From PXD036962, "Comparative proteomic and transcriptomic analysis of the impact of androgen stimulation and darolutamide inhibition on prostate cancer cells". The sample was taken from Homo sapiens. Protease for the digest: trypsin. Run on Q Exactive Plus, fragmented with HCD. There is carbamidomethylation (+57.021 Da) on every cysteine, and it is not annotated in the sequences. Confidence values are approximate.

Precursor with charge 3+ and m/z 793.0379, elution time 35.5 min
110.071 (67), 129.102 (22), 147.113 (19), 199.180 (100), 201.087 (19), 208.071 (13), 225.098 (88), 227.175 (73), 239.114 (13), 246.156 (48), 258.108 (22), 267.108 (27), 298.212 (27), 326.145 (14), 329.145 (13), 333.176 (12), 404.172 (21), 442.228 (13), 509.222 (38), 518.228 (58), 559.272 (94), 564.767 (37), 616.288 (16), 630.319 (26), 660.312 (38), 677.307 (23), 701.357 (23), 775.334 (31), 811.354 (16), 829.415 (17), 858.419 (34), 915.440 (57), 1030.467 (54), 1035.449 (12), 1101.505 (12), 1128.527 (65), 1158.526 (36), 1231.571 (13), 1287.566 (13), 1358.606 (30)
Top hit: SHTSEGAHLDITPN(deam)SGAAGNSAGPK (prob. 85%)
Elemental formula: C97H153N31O39
Theoretical neutral mass: 2376.0942 Da
Share of listed intensity explained: 43%
Bond coverage: 9 of 24
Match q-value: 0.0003
From protein: Protein NDRG1 (NDRG1, Q92597)
Position in protein: 364-388
Taxon: Homo sapiens
Order taken from the database: S1-H2, S4-H8, L9-D10, I11-T12, P13-S15, G16-A17, G19-P24
Explained peaks: 110.07 is Imm-H; 129.10 is y1-H2O; 147.11 is y1; 225.10 is b2; 239.11 is internal HT; 258.11 is internal EGA; 326.15 is b3; 404.17 is b8++; 442.23 is y5-NH3; 509.22 is b10-H2O++; 518.23 is b10++; 564.77 is y13++; 616.29 is b12-H2O++; 630.32 is y7; 701.36 is y8; 829.42 is y10; 1035.45 is b10; 1128.53 is y13; 1231.57 is b12-H2O